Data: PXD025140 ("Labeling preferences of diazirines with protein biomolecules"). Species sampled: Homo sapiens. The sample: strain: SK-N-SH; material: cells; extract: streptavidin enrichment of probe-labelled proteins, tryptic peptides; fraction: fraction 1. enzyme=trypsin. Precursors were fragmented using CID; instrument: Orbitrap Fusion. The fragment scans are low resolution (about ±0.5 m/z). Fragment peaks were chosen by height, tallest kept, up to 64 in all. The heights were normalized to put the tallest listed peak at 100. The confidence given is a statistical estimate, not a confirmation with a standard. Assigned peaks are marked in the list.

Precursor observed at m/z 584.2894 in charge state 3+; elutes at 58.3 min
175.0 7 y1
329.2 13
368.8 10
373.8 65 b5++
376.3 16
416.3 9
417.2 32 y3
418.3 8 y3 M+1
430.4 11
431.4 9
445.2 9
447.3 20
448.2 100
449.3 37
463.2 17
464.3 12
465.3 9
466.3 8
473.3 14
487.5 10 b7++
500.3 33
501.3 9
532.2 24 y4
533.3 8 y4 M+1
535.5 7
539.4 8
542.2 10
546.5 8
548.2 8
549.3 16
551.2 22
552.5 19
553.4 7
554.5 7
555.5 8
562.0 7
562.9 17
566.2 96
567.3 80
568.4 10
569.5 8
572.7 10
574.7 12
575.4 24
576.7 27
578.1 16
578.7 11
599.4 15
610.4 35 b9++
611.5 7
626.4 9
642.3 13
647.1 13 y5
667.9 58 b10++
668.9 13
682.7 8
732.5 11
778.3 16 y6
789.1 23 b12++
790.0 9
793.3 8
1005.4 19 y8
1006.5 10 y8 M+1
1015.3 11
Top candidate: [TMT6plex]-RGSTDNLMDDIER 99%
PTMs: a TMT 6/10/11-plex tag on the N-terminus | Precursor error: -3.1 ppm | Matched intensity: 27% | Bonds covered: 6 of 12 | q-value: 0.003 | Source protein: T-complex protein 1 subunit theta (CCT8, P50990) | Protein's organism: Homo sapiens | Residues whose order the peaks leave open: R1-D5, N6-L7, I11-E12